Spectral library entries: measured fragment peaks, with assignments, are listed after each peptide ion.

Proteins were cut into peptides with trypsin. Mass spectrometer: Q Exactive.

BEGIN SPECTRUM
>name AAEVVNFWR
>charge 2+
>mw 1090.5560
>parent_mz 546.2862
m/z intensidade atribuição
143.081 51 b2
143.117 6
159.091 3 W immonium
175.118 30 y1
183.112 7
185.127 12
201.086 3 int AE
201.122 19 int EV-CO
229.118 12 int EV
272.123 51 b3
300.154 3 int AEV
345.222 6
361.197 11 y2
371.190 10 b4
444.292 6
506.234 11
508.266 11 y3
593.338 3
622.306 65 y4
664.375 3
686.415 10
712.432 3
716.370 3
721.375 100 y5
820.443 51 y6
852.451 11
949.485 33 y7
END SPECTRUM
Certainty: 99%

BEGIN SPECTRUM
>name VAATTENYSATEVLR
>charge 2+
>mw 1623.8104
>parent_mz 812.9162
m/z intensidade atribuição
143.117 23 a2
171.112 68 b2
174.159 12
175.118 82 y1
185.091 5
201.122 11
215.137 5
242.148 24 b3
272.171 37
288.201 6 y2
617.359 20 y5
688.397 18 y6
775.426 100 y7
804.400 12 p-NH3^2+
938.491 54 y8
1052.533 70 y9
1181.575 55 y10
1282.623 62 y11
1383.668 6 y12
1384.686 11
END SPECTRUM
Certainty: 99%